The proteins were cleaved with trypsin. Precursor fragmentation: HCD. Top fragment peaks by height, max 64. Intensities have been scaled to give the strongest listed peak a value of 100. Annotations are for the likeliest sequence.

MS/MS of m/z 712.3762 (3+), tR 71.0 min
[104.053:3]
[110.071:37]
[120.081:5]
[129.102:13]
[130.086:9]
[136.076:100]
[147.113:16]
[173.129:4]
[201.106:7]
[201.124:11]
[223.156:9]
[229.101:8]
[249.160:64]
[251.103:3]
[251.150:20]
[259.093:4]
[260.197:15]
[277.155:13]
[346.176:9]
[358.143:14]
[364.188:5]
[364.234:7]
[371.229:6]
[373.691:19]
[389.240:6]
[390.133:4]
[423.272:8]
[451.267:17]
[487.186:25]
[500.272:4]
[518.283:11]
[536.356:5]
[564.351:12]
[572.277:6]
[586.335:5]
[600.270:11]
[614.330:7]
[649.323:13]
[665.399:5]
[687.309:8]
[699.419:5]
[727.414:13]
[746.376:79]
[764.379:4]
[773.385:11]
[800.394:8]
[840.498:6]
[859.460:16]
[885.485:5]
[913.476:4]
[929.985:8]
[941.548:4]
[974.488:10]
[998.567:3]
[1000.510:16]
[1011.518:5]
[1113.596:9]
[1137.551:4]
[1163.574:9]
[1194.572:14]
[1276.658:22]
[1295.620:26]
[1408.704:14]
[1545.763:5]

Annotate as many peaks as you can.
imm Y	136.076
y6+	746.376
a2+	249.160
imm H	110.071
y11+	1295.620
int PMEE	487.186
b11+	1276.658
int LH	251.150
y6++	373.691
int SLLH	451.267
y7+	859.460
y1+	147.113
y2+	260.197
int PME	358.143
y10+	1194.572
y12+	1408.704
b2+	277.155
b6+	727.414
y1-H2O+	129.102
y5+	649.323
int PMEEL	600.270
int SL	201.124
y4+	518.283
y13++	773.385
y8+	974.488
b3-H2O+	346.176
int LH-CO	223.156
y1-NH3+	130.086
int PM	229.101
y16++	929.985
int PM-CO	201.106
int LLH	364.234
y3-H2O+	371.229
b7+	840.498
y3+	389.240
b3+	364.188
y13+	1545.763
a6+	699.419
y17++	1011.518
int MEE	390.133
int EE	259.093
int SL-CO	173.129
y9+	1137.551
b8+	941.548
y4-H2O+	500.272
y13-H2O++	764.379
imm M	104.053
b9+	998.567
int YS	251.103

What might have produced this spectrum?
IYSLLHLTGYDLPMEELK
P(correct): 0.99
Also possible: n/a